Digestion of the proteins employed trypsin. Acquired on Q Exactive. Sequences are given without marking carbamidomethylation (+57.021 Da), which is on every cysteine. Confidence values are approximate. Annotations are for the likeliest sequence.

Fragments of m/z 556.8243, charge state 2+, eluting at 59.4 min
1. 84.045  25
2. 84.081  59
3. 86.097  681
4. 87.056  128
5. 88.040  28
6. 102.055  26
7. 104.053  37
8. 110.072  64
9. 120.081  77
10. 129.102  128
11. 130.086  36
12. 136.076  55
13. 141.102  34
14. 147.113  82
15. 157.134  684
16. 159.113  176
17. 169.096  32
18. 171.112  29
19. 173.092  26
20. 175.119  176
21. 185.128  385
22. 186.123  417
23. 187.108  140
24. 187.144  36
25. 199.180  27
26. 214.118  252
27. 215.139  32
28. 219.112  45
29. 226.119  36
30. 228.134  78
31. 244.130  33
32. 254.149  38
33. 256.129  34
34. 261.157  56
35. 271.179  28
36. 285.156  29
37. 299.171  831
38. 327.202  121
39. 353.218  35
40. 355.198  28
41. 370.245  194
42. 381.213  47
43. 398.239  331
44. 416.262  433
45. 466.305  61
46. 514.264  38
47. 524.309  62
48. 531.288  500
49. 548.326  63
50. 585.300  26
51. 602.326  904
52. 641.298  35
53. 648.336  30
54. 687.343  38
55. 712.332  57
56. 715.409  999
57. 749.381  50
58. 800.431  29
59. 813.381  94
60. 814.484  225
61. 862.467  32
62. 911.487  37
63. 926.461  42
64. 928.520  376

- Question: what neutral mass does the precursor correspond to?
  Neutral mass: 1111.634 Da; formula: (m/z − 1.00728) × 2.

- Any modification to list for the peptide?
  No, there is none to report.

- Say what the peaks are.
  86.097 -> immonium L/I, 87.056 -> immonium N, 88.040 -> immonium D, 157.134 -> a2, 175.119 -> y1, 185.128 -> b2, 186.123 -> int NV-CO, 214.118 -> int NV, 228.134 -> int IN, 271.179 -> a3, 299.171 -> b3, 327.202 -> int INV, 370.245 -> a4, 381.213 -> b4-NH3, 398.239 -> b4, 416.262 -> y4, 514.264 -> y5-NH3, 531.288 -> y5, 585.300 -> y6-NH3, 602.326 -> y6, 715.409 -> y7, 814.484 -> y8, 911.487 -> y9-NH3, 928.520 -> y9

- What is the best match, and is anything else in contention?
  AINVLADGAIR
ID confidence: very high

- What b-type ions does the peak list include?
  b2, b3 and b4.

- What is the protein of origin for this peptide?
  Glutaredoxin (grxD, A0ABX6EJC5, Methylocystis rosea), residues 50 to 60.

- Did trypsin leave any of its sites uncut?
  No, none.